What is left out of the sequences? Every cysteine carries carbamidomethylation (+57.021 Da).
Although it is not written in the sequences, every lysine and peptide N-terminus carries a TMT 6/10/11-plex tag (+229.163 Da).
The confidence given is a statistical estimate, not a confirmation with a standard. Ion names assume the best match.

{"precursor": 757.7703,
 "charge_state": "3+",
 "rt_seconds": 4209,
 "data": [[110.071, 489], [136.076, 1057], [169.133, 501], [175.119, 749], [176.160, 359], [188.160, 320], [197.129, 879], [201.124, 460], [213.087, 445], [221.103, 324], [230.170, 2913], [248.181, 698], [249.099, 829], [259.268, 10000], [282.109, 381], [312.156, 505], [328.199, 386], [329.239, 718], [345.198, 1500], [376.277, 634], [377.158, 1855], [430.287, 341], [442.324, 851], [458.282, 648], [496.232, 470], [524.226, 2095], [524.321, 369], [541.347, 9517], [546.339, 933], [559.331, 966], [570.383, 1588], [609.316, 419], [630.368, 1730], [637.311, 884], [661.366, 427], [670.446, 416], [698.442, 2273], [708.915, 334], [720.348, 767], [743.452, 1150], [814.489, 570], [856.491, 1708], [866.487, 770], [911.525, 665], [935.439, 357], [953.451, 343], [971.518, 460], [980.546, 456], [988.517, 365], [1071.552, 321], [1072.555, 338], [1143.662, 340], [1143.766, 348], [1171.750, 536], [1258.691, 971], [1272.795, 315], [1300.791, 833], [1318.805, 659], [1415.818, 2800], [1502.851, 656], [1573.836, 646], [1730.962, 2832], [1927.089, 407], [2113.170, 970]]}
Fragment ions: 541.347 -> y5, 230.170 -> cleaved tag, 1730.962 -> b12, 1415.818 -> b9, 630.368 -> b4, 856.491 -> y8, 345.198 -> b1, 743.452 -> b5, 559.331 -> b3, 1300.791 -> b8, 175.119 -> y1, 1502.851 -> b10, 458.282 -> b2, 814.489 -> b6, 1171.750 -> b7, 312.156 -> DPV internal, 971.518 -> y9, 1927.089 -> b14, 328.199 -> y3-NH3, 524.321 -> y5-NH3, 430.287 -> a2, 1272.795 -> a8
Match: DLTAIAKEDSLDPVIGR [high, 99%]
Modifications: only the fixed ones | Molecular formula: C94[13C]8H173N23[15N]2O32 | Explained intensity: 45% | Protein match: Negative regulator of genetic competence ClpC/MecB (clpC, P37571) | Protein positions: 169-185 | Organism: Bacillus subtilis | Precursor neutral mass: 2270.289 Da

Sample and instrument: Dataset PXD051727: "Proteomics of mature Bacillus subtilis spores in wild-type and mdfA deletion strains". The sample was taken from Bacillus subtilis PY79. Sample conditions: strain: PY79; material: mature spores; extract: high pH reversed-phase peptide fraction; fraction: 4. Digestion was done with trypsin. Acquired on Orbitrap Fusion.